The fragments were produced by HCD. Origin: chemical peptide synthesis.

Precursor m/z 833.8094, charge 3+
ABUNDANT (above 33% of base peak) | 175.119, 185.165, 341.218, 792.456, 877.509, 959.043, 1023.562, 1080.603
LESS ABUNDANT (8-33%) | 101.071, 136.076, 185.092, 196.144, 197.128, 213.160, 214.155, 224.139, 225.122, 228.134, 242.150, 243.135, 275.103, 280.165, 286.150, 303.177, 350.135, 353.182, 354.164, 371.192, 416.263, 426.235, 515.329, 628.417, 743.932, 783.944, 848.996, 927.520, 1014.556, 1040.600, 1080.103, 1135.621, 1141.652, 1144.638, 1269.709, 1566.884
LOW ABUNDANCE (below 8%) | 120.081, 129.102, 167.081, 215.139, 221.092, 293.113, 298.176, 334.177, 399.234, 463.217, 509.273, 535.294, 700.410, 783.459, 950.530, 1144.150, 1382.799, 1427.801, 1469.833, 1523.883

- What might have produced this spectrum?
  LVQLEYGLPSLQTLC(cam)RLVIQR (99%)

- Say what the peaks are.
  imm. Q 101.071, imm. Y 136.076, internal PS-H2O 167.081, y1 175.119, internal PS 185.092, a2 185.165, internal TL-H2O 197.128, b2 213.160, internal QL-CO 214.155, internal TL 215.139, internal YG 221.092, internal LE-H2O 225.122, internal VQ 228.134, internal QL 242.150, internal LE 243.135, internal EY-H2O 275.103, internal LPS-H2O 280.165, y2-NH3 286.150, internal EY 293.113, internal LPS 298.176, y2 303.177, internal YGL 334.177, b3 341.218, internal EYG 350.135, internal QLE-H2O 353.182, internal QLE 371.192, y3-NH3 399.234, y3 416.263, internal PSLQ 426.235, internal LEYG 463.217, y4 515.329, y5 628.417, y11^2+ 700.410, y12^2+ 743.932, y13-H2O^2+ 783.459, y13-NH3^2+ 783.944, y13^2+ 792.456, y14^2+ 848.996, y15^2+ 877.509, y7-NH3 927.520, y16-NH3^2+ 950.530, y16^2+ 959.043, y17-H2O^2+ 1014.556, y17^2+ 1023.562, y8-NH3 1040.600, y18^2+ 1080.103, y18^2+ isotope 1080.603, y19-NH3^2+ 1135.621, y9-NH3 1141.652, y10-NH3 1269.709, y11-NH3 1382.799, y12-NH3 1469.833, y13-NH3 1566.884

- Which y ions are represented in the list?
  y1, y2, y3, y4, y5, y11, y12, y13, y14, y15, y16, y17 and y18.

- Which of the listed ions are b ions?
  b2 and b3.